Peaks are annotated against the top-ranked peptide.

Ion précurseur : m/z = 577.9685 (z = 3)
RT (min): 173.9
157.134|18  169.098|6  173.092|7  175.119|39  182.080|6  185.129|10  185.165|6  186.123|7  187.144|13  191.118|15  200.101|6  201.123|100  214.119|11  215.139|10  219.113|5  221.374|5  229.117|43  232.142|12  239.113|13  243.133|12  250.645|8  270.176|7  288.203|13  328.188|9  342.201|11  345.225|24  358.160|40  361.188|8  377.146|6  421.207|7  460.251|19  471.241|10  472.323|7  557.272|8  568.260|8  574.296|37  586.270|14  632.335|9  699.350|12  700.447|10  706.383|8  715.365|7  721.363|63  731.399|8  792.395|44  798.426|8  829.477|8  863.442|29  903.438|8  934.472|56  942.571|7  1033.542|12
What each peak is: 175.119 = y1, 191.118 = AF-CO internal, 201.123 = a2, 214.119 = AAA internal, 215.139 = LE-CO internal, 219.113 = AF internal, 229.117 = b2, 243.133 = LE internal, 328.188 = DLV internal, 342.201 = b3, 345.225 = y3, 358.160 = LED internal, 361.188 = y6 2+, 377.146 = FND internal, 460.251 = y4, 471.241 = b4, 557.272 = y5-NH3, 568.260 = b5-H2O, 574.296 = y5, 586.270 = b5, 699.350 = b6, 721.363 = y6, 792.395 = y7, 798.426 = b7, 863.442 = y8, 934.472 = y9, 1033.542 = y10
Peptide matches:
1. DLLEDLVAAAFNDAVR: 99%
Mods: none
Chemical formula: C76H122N20O26
Calculated mass: 1730.8839 Da
Precursor mass error: -0.1 ppm
Explained intensity: 75%
Source protein: Nucleoid-associated protein Rmet_2128 (Rmet_2128, Q1LLG9)
Position in protein: 66-81
Precursor neutral mass: 1730.884 Da

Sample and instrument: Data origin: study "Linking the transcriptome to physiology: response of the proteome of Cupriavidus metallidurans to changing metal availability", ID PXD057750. Taxon: Cupriavidus metallidurans CH34. Sample details: medium: Tris-buffered mineral salt medium with sodium gluconate. Digestion protease: trypsin. Instrument: Orbitrap Exploris 480 (fragmentation by HCD).